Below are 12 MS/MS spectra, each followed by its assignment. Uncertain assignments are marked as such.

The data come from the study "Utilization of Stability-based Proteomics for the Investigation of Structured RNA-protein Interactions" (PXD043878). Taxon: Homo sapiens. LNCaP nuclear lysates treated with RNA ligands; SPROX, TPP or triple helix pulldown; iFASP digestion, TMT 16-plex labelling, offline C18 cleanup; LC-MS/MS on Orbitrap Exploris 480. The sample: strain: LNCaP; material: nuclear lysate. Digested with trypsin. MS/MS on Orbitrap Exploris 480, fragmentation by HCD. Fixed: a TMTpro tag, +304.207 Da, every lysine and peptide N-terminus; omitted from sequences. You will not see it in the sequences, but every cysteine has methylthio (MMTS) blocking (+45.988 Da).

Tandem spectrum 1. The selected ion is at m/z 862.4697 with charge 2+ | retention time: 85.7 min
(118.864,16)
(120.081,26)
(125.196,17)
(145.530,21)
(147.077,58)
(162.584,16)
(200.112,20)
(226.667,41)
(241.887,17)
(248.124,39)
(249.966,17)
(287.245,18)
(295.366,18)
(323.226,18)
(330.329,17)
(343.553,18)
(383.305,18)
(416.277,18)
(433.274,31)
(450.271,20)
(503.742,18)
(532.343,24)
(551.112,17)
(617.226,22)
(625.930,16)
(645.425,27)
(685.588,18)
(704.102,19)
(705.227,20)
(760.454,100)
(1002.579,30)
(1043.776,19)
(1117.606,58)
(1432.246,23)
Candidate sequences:
- QVLDLEDLVFTQ - 0.99
Modifications: only the fixed ones; Precursor mass error: -6.7 ppm; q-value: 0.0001; Termini: one end was not made by the enzyme
Ions assigned:
y1: 147.077
y2: 248.124
b1: 433.274
b2: 532.343
b3: 645.425
b4: 760.454
b6: 1002.579
b7: 1117.606
imm F: 120.081

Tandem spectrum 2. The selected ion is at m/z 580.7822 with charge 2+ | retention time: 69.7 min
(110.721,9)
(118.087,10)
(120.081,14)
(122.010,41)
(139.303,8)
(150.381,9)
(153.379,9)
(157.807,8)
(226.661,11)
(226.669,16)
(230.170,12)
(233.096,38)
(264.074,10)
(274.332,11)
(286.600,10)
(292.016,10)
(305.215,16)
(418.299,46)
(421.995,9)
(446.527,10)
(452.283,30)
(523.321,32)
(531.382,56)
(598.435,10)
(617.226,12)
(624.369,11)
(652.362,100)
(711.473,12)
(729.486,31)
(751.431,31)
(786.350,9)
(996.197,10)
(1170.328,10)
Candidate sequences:
- FAEVECL - 0.85
Modifications: only the fixed ones; Precursor mass error: -6.9 ppm; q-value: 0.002; Termini: one end was not made by the enzyme
Ions assigned:
b1: 452.283
b2: 523.321
b3: 652.362
b4: 751.431
a3: 624.369
imm F: 120.081
whole tag: 305.215

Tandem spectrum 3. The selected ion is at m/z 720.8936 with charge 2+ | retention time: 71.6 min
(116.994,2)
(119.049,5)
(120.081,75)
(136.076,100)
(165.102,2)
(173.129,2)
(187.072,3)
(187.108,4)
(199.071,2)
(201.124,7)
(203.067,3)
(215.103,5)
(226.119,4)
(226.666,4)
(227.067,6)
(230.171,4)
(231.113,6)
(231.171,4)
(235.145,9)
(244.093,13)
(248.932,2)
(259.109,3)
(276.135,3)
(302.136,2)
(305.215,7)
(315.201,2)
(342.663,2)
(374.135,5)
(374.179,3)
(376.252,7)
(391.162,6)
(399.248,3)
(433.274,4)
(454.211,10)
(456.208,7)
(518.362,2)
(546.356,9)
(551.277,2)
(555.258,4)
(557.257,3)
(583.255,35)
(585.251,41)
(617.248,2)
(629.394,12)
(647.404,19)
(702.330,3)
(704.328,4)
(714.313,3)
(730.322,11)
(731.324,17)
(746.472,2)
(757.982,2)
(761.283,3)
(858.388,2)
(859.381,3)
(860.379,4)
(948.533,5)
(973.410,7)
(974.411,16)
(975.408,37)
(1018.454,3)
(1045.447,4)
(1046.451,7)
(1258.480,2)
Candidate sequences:
- AGLTVSDVDIF - 0.55
Ions assigned:
b1: 376.252
b2: 433.274
b3: 546.356
b4: 647.404
b5: 746.472
b7: 948.533
b4-H2O: 629.394
a3: 518.362
int(VSD): 302.136
imm F: 120.081
whole tag: 305.215

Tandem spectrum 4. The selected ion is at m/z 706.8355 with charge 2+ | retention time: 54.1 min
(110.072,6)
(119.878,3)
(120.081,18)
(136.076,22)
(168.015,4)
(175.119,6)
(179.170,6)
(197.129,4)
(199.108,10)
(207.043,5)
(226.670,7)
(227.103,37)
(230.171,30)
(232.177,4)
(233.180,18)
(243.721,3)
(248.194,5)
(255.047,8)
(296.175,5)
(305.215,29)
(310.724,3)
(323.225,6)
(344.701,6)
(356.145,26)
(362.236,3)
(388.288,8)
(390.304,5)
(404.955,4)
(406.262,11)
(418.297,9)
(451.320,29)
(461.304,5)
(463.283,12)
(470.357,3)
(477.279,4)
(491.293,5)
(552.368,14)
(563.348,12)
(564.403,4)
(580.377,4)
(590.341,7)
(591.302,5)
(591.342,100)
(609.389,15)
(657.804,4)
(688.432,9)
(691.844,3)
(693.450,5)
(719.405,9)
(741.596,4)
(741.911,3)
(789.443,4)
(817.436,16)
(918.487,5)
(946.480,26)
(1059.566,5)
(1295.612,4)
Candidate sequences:
- TGQPEELVSC - 0.99
Modifications: only the fixed ones; Precursor mass error: -5.9 ppm; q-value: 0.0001; Termini: one end was not made by the enzyme
Ions assigned:
y1: 168.015
y2: 255.047
b1: 406.262
b2: 463.283
b3: 591.342
b5: 817.436
b6: 946.480
b7: 1059.566
a3: 563.348
a5: 789.443
a6: 918.487
int(PEE): 356.145
whole tag: 305.215

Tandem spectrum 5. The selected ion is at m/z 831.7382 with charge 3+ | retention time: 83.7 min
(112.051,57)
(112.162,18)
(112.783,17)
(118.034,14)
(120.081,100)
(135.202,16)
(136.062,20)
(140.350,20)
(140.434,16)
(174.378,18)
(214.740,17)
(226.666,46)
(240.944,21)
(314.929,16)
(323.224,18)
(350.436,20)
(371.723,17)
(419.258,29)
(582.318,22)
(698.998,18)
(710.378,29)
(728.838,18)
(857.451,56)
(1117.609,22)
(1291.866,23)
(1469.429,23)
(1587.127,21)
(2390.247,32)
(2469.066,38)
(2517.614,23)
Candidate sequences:
- NYQFFIGENM[Oxidation]NPDGMVALL - 0.45
- NYQFFIGENMNPDGM[Oxidation]VALL - 0.35
Ions assigned under the best match:
b1: 419.258
b2: 582.318
b3: 710.378
b4: 857.451
b6: 1117.609
imm F: 120.081

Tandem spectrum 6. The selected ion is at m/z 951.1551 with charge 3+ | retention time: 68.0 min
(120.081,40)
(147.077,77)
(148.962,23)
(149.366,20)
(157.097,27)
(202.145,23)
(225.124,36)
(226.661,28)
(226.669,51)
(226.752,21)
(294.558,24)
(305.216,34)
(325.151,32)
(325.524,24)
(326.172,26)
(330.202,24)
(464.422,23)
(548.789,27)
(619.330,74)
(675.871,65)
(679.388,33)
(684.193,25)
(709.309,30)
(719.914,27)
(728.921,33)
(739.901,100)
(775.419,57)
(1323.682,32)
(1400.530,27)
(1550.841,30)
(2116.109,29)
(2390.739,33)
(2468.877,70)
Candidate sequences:
- RGDESQFLLQAPGSTELEELTVQ - 0.60
Ions assigned:
y1: 147.077
b8(2+): 619.330
b9(2+): 675.871
b10(2+): 739.901
b11(2+): 775.419
b17-H2O: 2116.109
imm F: 120.081
whole tag: 305.216

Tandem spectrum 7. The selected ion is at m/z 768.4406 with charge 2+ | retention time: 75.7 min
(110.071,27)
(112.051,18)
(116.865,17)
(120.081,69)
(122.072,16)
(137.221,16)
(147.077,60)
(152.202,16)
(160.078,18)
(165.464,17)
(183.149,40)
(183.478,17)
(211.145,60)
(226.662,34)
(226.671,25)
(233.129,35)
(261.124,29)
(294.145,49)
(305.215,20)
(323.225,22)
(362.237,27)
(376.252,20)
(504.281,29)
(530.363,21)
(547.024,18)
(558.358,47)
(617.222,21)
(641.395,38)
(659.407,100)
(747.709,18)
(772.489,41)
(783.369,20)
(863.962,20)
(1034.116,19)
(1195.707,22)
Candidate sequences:
- GPVTIPYPLFQ - 0.99
Modifications: only the fixed ones; Precursor mass error: -3.5 ppm; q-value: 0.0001; Termini: one end was not made by the enzyme
Ions assigned:
y1: 147.077
y2: 294.145
y4: 504.281
b1: 362.237
b3: 558.358
b4: 659.407
b5: 772.489
b4-H2O: 641.395
a3: 530.363
int(IP-CO): 183.149
int(IP): 211.145
int(PY-CO): 233.129
int(PY): 261.124
imm F: 120.081
whole tag: 305.215

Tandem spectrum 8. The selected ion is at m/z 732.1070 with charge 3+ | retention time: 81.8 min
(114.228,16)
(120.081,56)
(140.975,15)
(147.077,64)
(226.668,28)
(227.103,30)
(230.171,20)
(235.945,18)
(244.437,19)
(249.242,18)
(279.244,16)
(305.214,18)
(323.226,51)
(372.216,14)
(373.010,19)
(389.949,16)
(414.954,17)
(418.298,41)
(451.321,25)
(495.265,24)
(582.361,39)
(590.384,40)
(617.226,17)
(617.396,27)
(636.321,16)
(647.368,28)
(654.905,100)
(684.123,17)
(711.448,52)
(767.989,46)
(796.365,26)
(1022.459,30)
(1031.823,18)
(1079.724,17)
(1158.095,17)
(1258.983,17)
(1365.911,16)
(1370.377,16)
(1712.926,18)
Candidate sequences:
- LKTVEELLETGLIQ - 0.90
Modifications: only the fixed ones; Precursor mass error: -5.7 ppm; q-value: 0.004; Termini: one end was not made by the enzyme
Ions assigned:
y1: 147.077
b1: 418.298
b5(2+): 590.384
b6(2+): 654.905
b7(2+): 711.448
b8(2+): 767.989
whole tag: 305.214

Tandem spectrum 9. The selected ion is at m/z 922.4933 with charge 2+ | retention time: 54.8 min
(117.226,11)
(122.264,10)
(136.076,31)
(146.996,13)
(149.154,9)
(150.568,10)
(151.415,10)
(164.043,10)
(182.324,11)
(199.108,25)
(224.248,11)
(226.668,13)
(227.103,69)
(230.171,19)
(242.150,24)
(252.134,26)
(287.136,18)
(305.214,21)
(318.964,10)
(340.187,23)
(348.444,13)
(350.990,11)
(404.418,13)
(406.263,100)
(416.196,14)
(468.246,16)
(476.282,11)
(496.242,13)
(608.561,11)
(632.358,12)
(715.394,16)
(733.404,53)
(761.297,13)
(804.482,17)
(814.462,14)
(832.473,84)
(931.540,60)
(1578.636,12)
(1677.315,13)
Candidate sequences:
- TPETVVPTAPELQAS - 0.75
Ions assigned:
b1: 406.263
b3: 632.358
b4: 733.404
b5: 832.473
b6: 931.540
y3-H2O: 287.136
b4-H2O: 715.394
b5-H2O: 814.462
a5: 804.482
int(PT): 199.108
int(PE): 227.103
int(LQ): 242.150
int(PEL): 340.187
int(PELQ): 468.246
int(PTAPE): 496.242
whole tag: 305.214

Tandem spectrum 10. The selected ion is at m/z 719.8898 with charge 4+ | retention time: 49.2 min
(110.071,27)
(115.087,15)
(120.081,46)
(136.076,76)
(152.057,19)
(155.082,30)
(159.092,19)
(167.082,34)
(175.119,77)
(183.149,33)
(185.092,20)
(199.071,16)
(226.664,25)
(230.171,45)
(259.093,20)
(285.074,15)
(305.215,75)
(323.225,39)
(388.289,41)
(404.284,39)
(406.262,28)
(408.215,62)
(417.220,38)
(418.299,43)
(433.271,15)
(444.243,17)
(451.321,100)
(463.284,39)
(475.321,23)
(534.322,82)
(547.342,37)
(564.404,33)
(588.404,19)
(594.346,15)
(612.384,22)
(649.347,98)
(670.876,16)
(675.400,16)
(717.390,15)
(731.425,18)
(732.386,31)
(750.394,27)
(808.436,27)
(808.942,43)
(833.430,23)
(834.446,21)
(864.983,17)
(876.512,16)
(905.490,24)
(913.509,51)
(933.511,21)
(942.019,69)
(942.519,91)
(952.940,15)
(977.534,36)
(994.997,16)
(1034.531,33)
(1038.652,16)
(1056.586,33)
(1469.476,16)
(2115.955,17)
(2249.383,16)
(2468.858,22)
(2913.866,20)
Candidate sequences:
- TGADTTAAGPLFQQRPYPSPGAVLR picked at isotope +1 - 0.99
Modifications: only the fixed ones; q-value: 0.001
Ions assigned:
y1: 175.119
y6: 612.384
y10: 1056.586
y12(2+): 670.876
y14(2+): 808.436
y15(2+): 864.983
y16(2+): 913.509
y17(2+): 942.019
y18(2+): 977.534
b1: 406.262
b2: 463.284
b3: 534.322
b4: 649.347
b5: 750.394
y17-NH3(2+): 933.511
b5-H2O: 732.386
b6-H2O: 833.430
int(GP): 155.082
int(PS-H2O): 167.082
int(PS): 185.092
imm F: 120.081
imm Y: 136.076
whole tag: 305.215
y14(2+) M+1: 808.942
y17(2+) M+1: 942.519

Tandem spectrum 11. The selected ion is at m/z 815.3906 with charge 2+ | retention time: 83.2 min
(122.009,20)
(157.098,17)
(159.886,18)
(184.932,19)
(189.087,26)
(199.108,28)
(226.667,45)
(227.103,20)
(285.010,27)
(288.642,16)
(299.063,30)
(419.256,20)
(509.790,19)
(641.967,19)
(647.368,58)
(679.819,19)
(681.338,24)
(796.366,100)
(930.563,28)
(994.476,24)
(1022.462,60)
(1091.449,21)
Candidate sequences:
- NLDCPELISEF - 0.75
Ions assigned:
b1: 419.256
b3: 647.368
b4: 796.366
b6: 1022.462

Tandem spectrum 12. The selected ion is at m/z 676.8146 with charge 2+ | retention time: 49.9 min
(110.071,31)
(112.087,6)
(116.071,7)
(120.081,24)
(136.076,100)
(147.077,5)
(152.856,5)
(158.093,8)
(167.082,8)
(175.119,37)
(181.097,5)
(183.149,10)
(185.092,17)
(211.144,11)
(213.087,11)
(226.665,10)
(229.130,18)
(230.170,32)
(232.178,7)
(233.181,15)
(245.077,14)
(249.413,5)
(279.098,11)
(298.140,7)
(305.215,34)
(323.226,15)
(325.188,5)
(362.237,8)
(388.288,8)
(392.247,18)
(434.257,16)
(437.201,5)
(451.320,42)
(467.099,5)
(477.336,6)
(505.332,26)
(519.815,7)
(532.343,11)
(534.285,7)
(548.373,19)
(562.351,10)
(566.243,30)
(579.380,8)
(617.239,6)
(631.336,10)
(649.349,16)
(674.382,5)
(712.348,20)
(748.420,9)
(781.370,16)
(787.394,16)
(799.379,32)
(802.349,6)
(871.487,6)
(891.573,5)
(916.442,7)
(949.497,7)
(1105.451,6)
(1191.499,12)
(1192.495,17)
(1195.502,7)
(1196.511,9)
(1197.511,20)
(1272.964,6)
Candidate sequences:
- GFYDECLR - 0.95
Modifications: only the fixed ones; Precursor mass error: -5.8 ppm; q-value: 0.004; Termini: one end was not made by the enzyme
Ions assigned:
y1: 175.119
y3: 437.201
y4: 566.243
b1: 362.237
b4: 787.394
b5: 916.442
y1-NH3: 158.093
imm R-NH3: 112.087
imm F: 120.081
imm Y: 136.076
whole tag: 305.215